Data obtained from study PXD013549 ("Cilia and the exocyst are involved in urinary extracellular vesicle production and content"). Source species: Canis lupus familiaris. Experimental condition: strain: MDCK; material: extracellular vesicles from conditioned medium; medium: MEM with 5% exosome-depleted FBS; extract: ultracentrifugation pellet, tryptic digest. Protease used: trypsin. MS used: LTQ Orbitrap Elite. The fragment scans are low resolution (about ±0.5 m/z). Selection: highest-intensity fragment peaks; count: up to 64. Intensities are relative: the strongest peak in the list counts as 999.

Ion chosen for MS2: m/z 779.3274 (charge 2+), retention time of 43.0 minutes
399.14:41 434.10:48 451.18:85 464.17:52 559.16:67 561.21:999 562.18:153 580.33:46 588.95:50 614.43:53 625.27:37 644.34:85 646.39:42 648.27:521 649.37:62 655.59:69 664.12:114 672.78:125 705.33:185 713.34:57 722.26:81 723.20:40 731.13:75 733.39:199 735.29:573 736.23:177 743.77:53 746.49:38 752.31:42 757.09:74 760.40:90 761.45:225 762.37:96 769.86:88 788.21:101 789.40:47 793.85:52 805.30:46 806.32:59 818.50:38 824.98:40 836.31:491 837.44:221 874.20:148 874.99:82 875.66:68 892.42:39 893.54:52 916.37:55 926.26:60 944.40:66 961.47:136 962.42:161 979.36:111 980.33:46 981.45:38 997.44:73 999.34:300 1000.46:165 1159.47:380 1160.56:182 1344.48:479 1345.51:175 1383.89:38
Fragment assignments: 464.17: y3 +C[Carbamidomethyl]ER, 561.21: y4 +P, 648.27: y5 +S, 735.29: y6 +S, 836.31: y7 +T, 999.34: y8 +Y, 1159.47: y9 +C[Carbamidomethyl], 580.33: y9(2+), 644.34: y10(2+) +Q, 1344.48: y11 +G, 672.78: y11(2+), 399.14: b4, 559.16: b5 +C[Carbamidomethyl], 722.26: b6 +Y, 997.44: b9 +TSS, 805.30: b7-18, 806.32: b7-17, 892.42: b8-18, 979.36: b9-18, 562.18: y4 isotope, 649.37: y5 isotope, 723.20: b6 isotope, 736.23: y6 isotope, 837.44: y7 isotope, 1000.46: y8 isotope, 1160.56: y9 isotope, 1345.51: y11 isotope
Call: [Carbamidomethyl]-GVGQC[Carbamidomethyl]YTSSPC[Carbamidomethyl]ER (prob. 65%)